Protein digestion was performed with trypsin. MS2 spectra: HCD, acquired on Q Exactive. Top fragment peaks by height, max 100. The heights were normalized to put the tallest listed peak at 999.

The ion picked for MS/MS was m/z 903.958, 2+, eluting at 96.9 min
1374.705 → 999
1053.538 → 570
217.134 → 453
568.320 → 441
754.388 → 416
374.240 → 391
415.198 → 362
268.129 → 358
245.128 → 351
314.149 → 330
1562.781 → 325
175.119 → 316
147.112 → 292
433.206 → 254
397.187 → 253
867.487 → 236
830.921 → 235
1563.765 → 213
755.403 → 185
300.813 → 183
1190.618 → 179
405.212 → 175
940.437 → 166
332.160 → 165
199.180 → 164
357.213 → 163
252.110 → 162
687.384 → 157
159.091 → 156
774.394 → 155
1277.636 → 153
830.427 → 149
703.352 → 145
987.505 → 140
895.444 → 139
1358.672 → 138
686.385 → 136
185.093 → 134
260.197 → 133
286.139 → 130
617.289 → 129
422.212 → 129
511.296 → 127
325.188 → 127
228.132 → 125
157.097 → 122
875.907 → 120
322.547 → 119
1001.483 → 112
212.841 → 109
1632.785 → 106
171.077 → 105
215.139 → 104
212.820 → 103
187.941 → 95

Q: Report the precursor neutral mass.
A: 1805.901 Da, obtained as 2 × (m/z − 1.00728).

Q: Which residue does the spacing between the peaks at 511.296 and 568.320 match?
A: The gap is 57.024, which matches glycine (G), residue mass 57.021.

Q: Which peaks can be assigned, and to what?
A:
147.112	y1
260.197	y2
374.240	y3
511.296	y4
568.320	y5
754.388	y6
867.487	y7
1190.618	y9
1277.636	y10
1374.705	y11
1562.781	y13
830.427	y14 2+
245.128	b2
332.160	b3
433.206	b4
617.289	b6
940.437	b8
357.213	y3-NH3
314.149	b3-H2O
415.198	b4-H2O
217.134	a2
405.212	a4
895.444	p-NH3 2+
157.097	internal PS-CO
185.093	internal PS
228.132	internal NL
252.110	internal HN
268.129	internal PST-H2O
286.139	internal PST
422.212	internal GHNL
159.091	immonium W

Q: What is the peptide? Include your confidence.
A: FPSTPSHWLWGHNLK (confidence 99%)

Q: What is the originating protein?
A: Cytochrome P450 4A2 (Cyp4a2, P20816), residues 51 to 65 (not unique: other genes encoding it, 1).